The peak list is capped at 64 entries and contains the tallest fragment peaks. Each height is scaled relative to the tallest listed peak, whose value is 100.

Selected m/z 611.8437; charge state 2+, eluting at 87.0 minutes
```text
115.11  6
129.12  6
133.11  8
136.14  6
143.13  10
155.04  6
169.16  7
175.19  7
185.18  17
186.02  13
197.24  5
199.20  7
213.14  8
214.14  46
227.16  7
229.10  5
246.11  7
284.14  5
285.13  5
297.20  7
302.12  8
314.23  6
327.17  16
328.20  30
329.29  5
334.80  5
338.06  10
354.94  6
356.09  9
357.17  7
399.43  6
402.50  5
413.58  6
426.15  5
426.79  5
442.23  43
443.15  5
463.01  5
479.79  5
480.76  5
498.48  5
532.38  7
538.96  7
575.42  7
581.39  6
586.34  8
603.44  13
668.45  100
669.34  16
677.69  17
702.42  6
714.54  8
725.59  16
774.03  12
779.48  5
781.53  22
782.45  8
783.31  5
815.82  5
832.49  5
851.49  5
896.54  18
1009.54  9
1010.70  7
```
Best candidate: (+43.01)-AVLDLPEPVAR
Probability: 0.85
Could also be: n/a
Modified residues: carbamylation on the N-terminus
Formula: C54H91N15O17
Calculated mass: 1221.6717 Da
Error: +0.9 ppm
Matched intensity: 50%
Backbone bonds with an ion: 7 of 10
Identified fragments:
175.19 y_1
246.11 y_2
668.45 y_6
334.80 y_6²⁺
781.53 y_7
896.54 y_8
1009.54 y_9
115.11 b_1
214.14 b_2
327.17 b_3
229.10 y_2-NH3
328.20 y_3-NH3
442.23 b_4 or y_4
669.34 y_6 M+1
782.45 y_7 M+1
1010.70 y_9 M+1

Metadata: The material is from Methylorubrum extorquens PA1. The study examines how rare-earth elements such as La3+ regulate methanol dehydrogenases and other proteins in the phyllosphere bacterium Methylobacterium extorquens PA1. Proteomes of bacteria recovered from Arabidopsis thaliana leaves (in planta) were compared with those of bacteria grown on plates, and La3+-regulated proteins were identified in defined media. Conditions of this sample: strain: PA1; material: bacterial cells. The proteins had been digested by trypsin. For these measurements the instrument was Orbitrap Fusion and fragmentation was done by HCD. Low-resolution MS/MS; allow 0.5 m/z on fragment masses.